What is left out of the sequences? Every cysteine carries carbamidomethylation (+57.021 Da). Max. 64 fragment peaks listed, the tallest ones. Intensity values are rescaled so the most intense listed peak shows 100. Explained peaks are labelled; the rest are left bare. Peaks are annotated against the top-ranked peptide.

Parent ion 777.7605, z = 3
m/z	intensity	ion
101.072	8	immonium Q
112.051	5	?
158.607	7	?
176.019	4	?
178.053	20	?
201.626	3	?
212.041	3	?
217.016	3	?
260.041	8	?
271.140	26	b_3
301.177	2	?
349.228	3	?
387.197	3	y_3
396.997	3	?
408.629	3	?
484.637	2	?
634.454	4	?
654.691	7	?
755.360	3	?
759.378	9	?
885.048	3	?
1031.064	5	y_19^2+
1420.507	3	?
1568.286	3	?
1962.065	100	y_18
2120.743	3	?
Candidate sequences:
1. AAQVPVVVAVNKIDKPEADPDR - 60%
2. other - 40%
Observed mass: 2330.260 Da

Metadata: In terms of species, the sample is from Escherichia coli. Protein digestion was performed with trypsin. Source instrument: Q Exactive Plus. Fragments with a clear isotope pattern were recalculated as singly charged ions.